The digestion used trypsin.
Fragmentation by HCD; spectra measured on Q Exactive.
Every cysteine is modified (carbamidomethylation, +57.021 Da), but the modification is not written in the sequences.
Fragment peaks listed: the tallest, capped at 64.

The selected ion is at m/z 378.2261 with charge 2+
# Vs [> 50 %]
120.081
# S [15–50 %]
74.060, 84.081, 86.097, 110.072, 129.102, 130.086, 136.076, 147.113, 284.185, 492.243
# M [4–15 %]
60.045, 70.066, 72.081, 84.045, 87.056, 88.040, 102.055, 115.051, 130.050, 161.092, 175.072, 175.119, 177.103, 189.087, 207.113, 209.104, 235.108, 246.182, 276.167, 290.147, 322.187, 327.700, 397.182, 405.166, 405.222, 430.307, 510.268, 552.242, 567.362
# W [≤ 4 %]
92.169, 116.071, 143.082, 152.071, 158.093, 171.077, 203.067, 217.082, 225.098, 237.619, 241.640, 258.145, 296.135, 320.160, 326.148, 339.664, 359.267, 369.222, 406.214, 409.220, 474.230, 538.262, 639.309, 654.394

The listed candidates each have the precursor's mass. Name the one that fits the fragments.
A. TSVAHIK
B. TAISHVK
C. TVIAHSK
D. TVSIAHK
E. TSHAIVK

Answer: E
Matched b and y ions: 6 for A, 5 for B, 3 for C, 3 for D and 12 for E.

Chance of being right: 0.99
Assigned peaks:
60.045,Imm-S
72.081,Imm-V
74.060,a1
84.081,Imm-K-NH3
86.097,Imm-L/I
110.072,Imm-H
129.102,y1-H2O
130.086,y1-NH3
147.113,y1
161.092,a2
171.077,b2-H2O
189.087,b2
246.182,y2
284.185,y5(2+)
296.135,internal SHA
322.187,internal HAI
326.148,b3
327.700,y6(2+)
359.267,y3
369.222,parent-H2O(2+)
397.182,b4
409.220,internal SHAI
430.307,y4
510.268,b5
567.362,y5
654.394,y6